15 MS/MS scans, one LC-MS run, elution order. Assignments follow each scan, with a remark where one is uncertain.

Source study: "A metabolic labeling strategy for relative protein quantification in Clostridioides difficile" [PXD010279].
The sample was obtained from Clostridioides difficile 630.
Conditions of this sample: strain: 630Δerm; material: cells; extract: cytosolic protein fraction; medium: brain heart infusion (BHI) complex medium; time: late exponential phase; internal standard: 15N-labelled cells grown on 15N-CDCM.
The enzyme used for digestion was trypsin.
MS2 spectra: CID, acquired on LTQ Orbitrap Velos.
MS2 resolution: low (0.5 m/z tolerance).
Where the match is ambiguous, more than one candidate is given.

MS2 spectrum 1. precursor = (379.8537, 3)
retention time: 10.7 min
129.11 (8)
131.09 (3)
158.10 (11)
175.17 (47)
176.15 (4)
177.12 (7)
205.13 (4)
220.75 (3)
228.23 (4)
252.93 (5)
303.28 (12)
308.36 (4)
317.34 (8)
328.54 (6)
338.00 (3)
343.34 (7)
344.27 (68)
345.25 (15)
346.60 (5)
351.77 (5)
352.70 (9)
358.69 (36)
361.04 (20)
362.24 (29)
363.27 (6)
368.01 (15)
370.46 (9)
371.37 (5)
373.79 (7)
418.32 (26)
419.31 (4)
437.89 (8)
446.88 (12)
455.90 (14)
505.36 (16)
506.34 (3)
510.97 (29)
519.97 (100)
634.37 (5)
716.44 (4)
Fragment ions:
- y3, 303.28
- y4, 418.32
- y5, 505.36
- y6, 634.37
- y8²⁺, 455.90
- y9²⁺, 519.97
- b5²⁺, 317.34
- b6²⁺, 361.04
- y1-H2O, 129.11
- y9-H2O²⁺, 510.97
- b8²⁺ or y8-H2O²⁺, 446.88
- y4 13C, 419.31
- y5 13C, 506.34
Best match: VKEM[Oxidation]ESN[Deamidated]GVK [very strong]
Mods: oxidation on M4 and deamidation on N7 | Mass error: +0.8 ppm | Explained intensity: 44% | Order not fixed by the main ion series: E3-M4, G8-K10

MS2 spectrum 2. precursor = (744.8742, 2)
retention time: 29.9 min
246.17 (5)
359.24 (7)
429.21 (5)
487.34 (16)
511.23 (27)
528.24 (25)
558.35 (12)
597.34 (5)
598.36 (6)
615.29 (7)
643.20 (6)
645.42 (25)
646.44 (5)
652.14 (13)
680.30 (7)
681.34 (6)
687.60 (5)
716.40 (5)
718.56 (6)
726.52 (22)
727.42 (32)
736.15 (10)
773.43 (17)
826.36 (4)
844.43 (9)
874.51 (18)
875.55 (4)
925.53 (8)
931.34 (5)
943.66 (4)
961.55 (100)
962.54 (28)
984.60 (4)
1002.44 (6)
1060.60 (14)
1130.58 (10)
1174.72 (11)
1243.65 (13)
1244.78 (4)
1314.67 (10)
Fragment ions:
- y2, 246.17
- y3, 359.24
- y4, 487.34
- y5, 558.35
- y6, 645.42
- y7, 773.43
- y8, 874.51
- y9, 961.55
- y10, 1060.60
- y11, 1174.72
- y12²⁺, 652.14
- y13²⁺, 687.60
- b4, 429.21
- b5, 528.24
- b6, 615.29
- b7, 716.40
- b8, 844.43
- b9, 931.34
- b10, 1002.44
- b11, 1130.58
- b12, 1243.65
- b13, 1314.67
- y9-H2O, 943.66
- b5-NH3, 511.23
- b6-H2O, 597.34
- b6-NH3, 598.36
- b8-H2O, 826.36
- b10-H2O, 984.60
- parent-H2O²⁺, 736.15
- y6 13C, 646.44
- y8 13C, 875.55
- y9 13C, 962.54
- b12 13C, 1244.78
Best match: N[Deamidated]AQNVSTQSAQIAR [strong]
Mods: deamidation on N1 | Mass error: +0.7 ppm | Explained intensity: 84% | Order not fixed by the main ion series: none

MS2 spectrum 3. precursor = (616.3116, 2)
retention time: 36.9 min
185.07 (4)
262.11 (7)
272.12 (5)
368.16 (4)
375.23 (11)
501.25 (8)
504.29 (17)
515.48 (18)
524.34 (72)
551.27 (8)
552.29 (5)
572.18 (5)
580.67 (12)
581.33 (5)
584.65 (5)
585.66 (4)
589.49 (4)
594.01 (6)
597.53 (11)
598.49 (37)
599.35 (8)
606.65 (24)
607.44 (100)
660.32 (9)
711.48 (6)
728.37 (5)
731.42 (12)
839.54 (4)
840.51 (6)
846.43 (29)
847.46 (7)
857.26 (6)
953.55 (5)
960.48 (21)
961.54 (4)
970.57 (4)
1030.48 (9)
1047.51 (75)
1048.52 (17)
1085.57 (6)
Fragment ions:
- y2, 262.11
- y3, 375.23
- y4, 504.29
- y6, 731.42
- y7, 846.43
- y8, 960.48
- y9, 1047.51
- y9²⁺, 524.34
- y10²⁺, 580.67
- b2, 185.07
- b3, 272.12
- b5, 501.25
- b7, 728.37
- b9, 970.57
- b10, 1085.57
- y9-NH3, 1030.48
- y9-H2O²⁺, 515.48
- b4-H2O, 368.16
- b7-NH3, 711.48
- b8-H2O, 839.54
- b8-NH3, 840.51
- b9-NH3, 953.55
- parent-H2O²⁺, 607.44
- y7 13C, 847.46
- y8 13C, 961.54
- y9 13C, 1048.52
Best match: ALSNN[Deamidated]NIELDK [very strong]
Mods: deamidation on N5 | Mass error: -0.4 ppm | Explained intensity: 77% | Order not fixed by the main ion series: N6-I7

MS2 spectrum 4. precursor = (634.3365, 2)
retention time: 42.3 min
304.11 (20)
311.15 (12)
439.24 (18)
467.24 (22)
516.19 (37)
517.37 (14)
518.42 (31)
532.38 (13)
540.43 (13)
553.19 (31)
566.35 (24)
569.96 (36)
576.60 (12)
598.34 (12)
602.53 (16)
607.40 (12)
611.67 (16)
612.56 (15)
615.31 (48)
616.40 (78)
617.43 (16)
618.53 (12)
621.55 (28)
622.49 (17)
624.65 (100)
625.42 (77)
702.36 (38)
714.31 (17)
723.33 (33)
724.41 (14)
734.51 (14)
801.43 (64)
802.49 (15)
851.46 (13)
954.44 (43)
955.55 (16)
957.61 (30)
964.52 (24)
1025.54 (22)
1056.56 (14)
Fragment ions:
- y2, 304.11
- y4, 516.19
- y5, 615.31
- y6, 702.36
- y7, 801.43
- y9, 957.61
- y10, 1056.56
- b3, 311.15
- b5, 467.24
- b6, 566.35
- b10, 964.52
- y5-NH3, 598.34
- b8-H2O, 734.51
- a5, 439.24
- y4 13C, 517.37
- y7 13C, 802.49
Best match: PNVGVVSVPDER [very strong]
Mods: none | Mass error: +1.3 ppm | Explained intensity: 37% | Cleavage: one end was not made by the enzyme | Order not fixed by the main ion series: P1-N2, G4-V5, P9-D10, E11-R12

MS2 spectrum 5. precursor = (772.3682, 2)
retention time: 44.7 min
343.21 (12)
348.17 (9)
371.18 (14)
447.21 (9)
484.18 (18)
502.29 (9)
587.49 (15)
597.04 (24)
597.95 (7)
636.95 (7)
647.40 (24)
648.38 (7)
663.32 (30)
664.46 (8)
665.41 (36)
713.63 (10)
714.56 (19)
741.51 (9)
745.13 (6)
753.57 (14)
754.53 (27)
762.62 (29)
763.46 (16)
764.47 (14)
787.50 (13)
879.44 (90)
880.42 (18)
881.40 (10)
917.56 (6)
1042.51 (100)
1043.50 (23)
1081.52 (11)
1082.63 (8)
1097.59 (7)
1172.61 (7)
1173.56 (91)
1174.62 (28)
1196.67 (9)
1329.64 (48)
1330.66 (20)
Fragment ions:
- y3, 348.17
- y4, 447.21
- y6, 663.32
- y8, 879.44
- y9, 1042.51
- y10, 1173.56
- y10²⁺, 587.49
- y11²⁺, 636.95
- y12, 1329.64
- b4, 371.18
- b5, 502.29
- b6, 665.41
- b10, 1097.59
- b11, 1196.67
- b5-H2O, 484.18
- b6-H2O, 647.40
- a4, 343.21
- y6 13C, 664.46
- y8 13C, 880.42
- y9 13C, 1043.50
- y10 13C, 1174.62
- y12 13C, 1330.66
Best match: TIGVMYN[Deamidated]TSEVNSK [very strong]
Mods: deamidation on N7 | Mass error: -1.1 ppm | Explained intensity: 73% | Order not fixed by the main ion series: T1-I2, N7-T8, S9-E10, N12-K14

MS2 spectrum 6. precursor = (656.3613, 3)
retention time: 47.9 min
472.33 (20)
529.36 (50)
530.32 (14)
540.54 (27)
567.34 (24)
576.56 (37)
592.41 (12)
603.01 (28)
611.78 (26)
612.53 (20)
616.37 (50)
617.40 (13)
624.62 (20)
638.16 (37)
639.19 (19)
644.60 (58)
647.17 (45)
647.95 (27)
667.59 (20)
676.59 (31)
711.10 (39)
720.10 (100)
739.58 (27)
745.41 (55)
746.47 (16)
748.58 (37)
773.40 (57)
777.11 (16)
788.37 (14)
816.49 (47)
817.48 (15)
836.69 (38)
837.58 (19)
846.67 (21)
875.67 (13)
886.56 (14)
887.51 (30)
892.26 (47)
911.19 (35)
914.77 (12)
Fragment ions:
- y4, 472.33
- y5, 529.36
- y6, 616.37
- y7, 745.41
- y8, 816.49
- y9, 887.51
- y15²⁺, 777.11
- y17²⁺, 892.26
- b11²⁺, 576.56
- b13²⁺, 676.59
- b14²⁺, 720.10
- b15²⁺, 748.58
- b17²⁺, 846.67
- b18²⁺, 911.19
- b11-H2O²⁺, 567.34
- b12-H2O²⁺, 603.01
- b13-H2O²⁺, 667.59
- b15-H2O²⁺, 739.58
- y6 13C, 617.40
- y7 13C, 746.47
- y8 13C, 817.48
Best match: IATEN[Deamidated]KIPVIAAESGPVEK [strong]
Mods: deamidation on N5 | Mass error: -0.1 ppm | Explained intensity: 58% | Order not fixed by the main ion series: I1-A2, T3-E4, N5-I10, P16-V17

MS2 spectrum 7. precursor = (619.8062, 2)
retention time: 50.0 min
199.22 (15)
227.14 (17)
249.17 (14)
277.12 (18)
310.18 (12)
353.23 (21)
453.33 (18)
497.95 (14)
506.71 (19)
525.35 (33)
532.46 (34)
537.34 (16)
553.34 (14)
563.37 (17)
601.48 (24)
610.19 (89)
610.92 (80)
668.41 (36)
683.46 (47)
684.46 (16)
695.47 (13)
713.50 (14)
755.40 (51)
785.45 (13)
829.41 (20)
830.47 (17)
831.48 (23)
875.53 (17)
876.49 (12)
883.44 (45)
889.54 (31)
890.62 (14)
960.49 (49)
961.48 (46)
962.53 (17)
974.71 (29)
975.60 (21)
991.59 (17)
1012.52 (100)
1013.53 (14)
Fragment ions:
- y2, 310.18
- y4, 553.34
- y5, 668.41
- y6, 755.40
- y7, 883.44
- y8, 1012.52
- y8²⁺, 506.71
- y9²⁺, 563.37
- b2, 227.14
- y8-H2O²⁺, 497.95
- a2, 199.22
- parent-H2O²⁺, 610.92
- y8 13C, 1013.53
Best match: LLEQSN[Deamidated]GWYK [strong]
Mods: deamidation on N6 | Mass error: -0.0 ppm | Explained intensity: 39% | Order not fixed by the main ion series: G7-W8, Y9-K10

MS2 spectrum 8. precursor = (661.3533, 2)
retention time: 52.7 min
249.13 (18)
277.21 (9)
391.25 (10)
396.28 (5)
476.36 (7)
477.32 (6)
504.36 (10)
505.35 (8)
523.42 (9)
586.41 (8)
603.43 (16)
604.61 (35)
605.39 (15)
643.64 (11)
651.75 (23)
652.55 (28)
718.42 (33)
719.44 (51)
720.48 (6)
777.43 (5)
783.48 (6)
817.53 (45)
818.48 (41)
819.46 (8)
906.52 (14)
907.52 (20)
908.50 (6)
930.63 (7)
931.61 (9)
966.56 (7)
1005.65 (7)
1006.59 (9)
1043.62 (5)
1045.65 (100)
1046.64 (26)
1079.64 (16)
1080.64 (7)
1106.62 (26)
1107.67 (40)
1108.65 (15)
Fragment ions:
- y6, 719.44
- y7, 818.48
- y8, 931.61
- y9, 1045.65
- y9²⁺, 523.42
- b2, 277.21
- b3, 391.25
- b4, 504.36
- b5, 603.43
- b6, 718.42
- b8-NH3, 930.63
- b9-NH3, 1043.62
- a2, 249.13
- a4, 476.36
- y5 or y10²⁺, 604.61
- parent-H2O²⁺, 652.55
- y6 13C, 720.48
- y9 13C, 1046.64
Best match: LYNLVN[Deamidated]TQLDK [strong] / LYNLVNTQ[Deamidated]LDK [very weak]
Positional isomers that this scan does not fully resolve.
Mods: deamidation on N6 | Mass error: -0.4 ppm | Explained intensity: 58% | Order not fixed by the main ion series: L1-Y2, T7-K11

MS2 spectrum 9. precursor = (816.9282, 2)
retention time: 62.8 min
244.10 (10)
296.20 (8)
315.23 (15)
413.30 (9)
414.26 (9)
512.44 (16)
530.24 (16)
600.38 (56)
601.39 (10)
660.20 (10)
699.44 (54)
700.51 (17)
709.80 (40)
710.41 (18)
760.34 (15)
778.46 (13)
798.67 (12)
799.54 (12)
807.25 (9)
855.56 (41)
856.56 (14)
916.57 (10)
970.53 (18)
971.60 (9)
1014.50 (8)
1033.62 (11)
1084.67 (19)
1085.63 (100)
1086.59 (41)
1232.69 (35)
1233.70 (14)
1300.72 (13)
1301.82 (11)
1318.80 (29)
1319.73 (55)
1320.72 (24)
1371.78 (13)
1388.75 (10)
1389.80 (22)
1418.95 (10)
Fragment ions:
- y2, 244.10
- y3, 315.23
- y4, 414.26
- y6, 600.38
- y7, 699.44
- y8, 798.67
- y9, 855.56
- y10, 970.53
- y11, 1085.63
- y12, 1232.69
- y13, 1319.73
- y14, 1418.95
- y14²⁺, 709.80
- b7, 778.46
- b10, 1033.62
- b13, 1318.80
- b14, 1389.80
- b3-H2O, 296.20
- b5-H2O, 530.24
- b9-H2O, 916.57
- b13-H2O, 1300.72
- b14-H2O, 1371.78
- b7-H2O or y15²⁺, 760.34
- y6 13C, 601.39
- y7 13C, 700.51
- y9 13C, 856.56
- y10 13C, 971.60
- y11 13C, 1086.59
- y12 13C, 1233.70
- b13-H2O 13C, 1301.82
- y13 13C, 1320.72
Best match: ITVSFN[Deamidated]DGVVGEVAPK [very strong]
Mods: deamidation on N6 | Mass error: +0.7 ppm | Explained intensity: 87% | Order not fixed by the main ion series: I1-T2, G11-E12, P15-K16

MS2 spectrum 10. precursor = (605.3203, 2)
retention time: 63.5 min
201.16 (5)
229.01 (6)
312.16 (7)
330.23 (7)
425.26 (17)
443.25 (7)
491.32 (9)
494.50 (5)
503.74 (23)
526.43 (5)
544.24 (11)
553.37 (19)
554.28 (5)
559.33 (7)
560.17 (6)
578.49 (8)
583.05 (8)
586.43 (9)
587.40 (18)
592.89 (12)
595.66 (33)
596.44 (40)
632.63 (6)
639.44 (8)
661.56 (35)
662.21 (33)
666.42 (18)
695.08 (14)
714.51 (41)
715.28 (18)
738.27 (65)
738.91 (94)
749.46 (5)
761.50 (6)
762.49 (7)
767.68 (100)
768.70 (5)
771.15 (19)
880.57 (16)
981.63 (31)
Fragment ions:
- y5, 553.37
- y6, 666.42
- y7, 767.68
- y8, 880.57
- y9, 981.63
- y9²⁺, 491.32
- b3, 330.23
- b4, 443.25
- b5, 544.24
- y7-H2O, 749.46
- b3-H2O, 312.16
- b4-H2O, 425.26
- b5-H2O, 526.43
- b6-H2O, 639.44
- a2, 201.16
- parent-H2O²⁺, 596.44
- y5 13C, 554.28
- y7 13C, 768.70
Best match: DITITIN[Deamidated]GFSK [moderate]

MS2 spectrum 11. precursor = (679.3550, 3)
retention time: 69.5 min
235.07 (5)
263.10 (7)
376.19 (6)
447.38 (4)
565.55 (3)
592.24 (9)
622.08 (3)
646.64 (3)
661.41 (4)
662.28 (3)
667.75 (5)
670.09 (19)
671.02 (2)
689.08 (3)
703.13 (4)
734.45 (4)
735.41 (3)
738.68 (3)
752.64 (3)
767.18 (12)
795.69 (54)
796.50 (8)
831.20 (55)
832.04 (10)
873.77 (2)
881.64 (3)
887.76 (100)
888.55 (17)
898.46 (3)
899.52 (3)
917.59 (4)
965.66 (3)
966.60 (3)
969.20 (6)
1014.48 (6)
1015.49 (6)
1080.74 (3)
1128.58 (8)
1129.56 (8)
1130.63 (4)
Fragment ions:
- y12²⁺, 689.08
- y13²⁺, 738.68
- y15²⁺, 795.69
- y16²⁺, 831.20
- y17²⁺, 887.76
- y17³⁺, 592.24
- y18²⁺, 969.20
- b2, 263.10
- b3, 376.19
- b4, 447.38
- b14²⁺, 703.13
- a2, 235.07
- y14²⁺ or b15²⁺, 767.18
Best match: VYLAGGVN[Deamidated]SISKDVENELK [weak] / VYLAGGVNSISKDVEN[Deamidated]ELK [very weak]
Positional isomers that this scan does not fully resolve.

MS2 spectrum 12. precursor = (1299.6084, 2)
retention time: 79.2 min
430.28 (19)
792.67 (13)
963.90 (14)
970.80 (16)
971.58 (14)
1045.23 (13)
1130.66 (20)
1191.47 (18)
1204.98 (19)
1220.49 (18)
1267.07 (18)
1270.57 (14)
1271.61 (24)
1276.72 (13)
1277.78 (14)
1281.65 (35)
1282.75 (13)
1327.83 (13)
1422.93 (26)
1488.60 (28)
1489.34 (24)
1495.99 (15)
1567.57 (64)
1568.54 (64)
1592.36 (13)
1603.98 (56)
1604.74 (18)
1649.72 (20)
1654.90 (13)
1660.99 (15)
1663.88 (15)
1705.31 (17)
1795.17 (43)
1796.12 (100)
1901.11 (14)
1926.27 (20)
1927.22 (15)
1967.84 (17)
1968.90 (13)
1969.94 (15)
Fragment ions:
- y4, 430.28
- y12, 1270.57
- y17, 1795.17
- y18, 1926.27
- y18²⁺, 963.90
- y19²⁺, 1045.23
- b11, 1327.83
- b17, 1967.84
- y18 13C, 1927.22
- b17 13C, 1968.90
Best match: MDMMYMPDALQSIVDLIEAPADK selected as M+1 [moderate]

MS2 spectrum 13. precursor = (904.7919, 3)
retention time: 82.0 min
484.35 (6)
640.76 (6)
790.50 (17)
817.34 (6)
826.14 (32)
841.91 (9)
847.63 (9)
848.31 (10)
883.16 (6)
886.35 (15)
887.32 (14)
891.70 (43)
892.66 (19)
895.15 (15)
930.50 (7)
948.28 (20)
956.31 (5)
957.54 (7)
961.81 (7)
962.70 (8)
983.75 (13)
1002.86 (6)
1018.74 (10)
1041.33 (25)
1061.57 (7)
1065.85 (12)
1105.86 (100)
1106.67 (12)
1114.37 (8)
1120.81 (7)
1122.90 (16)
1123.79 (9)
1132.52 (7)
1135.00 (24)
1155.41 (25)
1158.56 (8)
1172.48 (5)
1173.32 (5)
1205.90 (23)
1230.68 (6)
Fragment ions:
- y13²⁺, 640.76
- y16²⁺, 790.50
- y17²⁺, 826.14
- y18²⁺, 891.70
- y19²⁺, 948.28
- y20²⁺, 983.75
- y21²⁺, 1041.33
- y22²⁺, 1105.86
- y23²⁺, 1155.41
- y24²⁺, 1205.90
- b8, 817.34
- b9, 930.50
- b10, 1061.57
- b11, 1132.52
- b5-H2O, 484.35
Best match: GIMTVEDALMAVEAGVDAIVVSNHGGR selected as M+1 [strong]
Mods: none | Explained intensity: 57% | Order not fixed by the main ion series: G1-M3, V12-A14, G15-R27

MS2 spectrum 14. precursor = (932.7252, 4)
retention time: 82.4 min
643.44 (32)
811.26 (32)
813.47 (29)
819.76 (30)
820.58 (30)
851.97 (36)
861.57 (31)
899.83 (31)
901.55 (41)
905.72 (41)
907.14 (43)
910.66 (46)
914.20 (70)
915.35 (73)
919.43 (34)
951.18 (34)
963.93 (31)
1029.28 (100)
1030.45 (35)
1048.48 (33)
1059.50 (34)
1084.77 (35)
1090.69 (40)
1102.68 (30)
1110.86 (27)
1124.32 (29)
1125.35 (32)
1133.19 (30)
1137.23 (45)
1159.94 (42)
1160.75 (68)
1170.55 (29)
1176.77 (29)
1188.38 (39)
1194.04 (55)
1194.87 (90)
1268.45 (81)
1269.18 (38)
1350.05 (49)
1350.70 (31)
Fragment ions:
- y6, 643.44
- y8, 813.47
- y18²⁺, 963.93
- b17²⁺, 819.76
- b18²⁺, 901.55
- b19²⁺, 951.18
- b22²⁺, 1124.32
- b23²⁺, 1159.94
- b25²⁺, 1268.45
- b26²⁺, 1350.05
Best match: SLTSASGIDALTHALEAYVSM[Oxidation]LATDYTN[Deamidated]GLALQAIK selected as M+1 [moderate]

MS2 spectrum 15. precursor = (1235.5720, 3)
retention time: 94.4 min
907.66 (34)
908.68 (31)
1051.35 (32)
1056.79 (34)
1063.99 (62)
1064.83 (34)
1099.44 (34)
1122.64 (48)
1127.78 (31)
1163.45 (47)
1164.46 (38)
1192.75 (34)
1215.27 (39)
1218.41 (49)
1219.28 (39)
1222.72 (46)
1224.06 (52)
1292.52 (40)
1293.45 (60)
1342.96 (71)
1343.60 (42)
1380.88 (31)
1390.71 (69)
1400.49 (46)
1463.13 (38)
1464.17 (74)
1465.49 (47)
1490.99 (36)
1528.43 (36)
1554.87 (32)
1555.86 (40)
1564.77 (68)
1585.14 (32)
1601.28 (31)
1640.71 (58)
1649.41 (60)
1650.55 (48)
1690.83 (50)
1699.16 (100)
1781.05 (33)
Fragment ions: no assignments
Best match: unassigned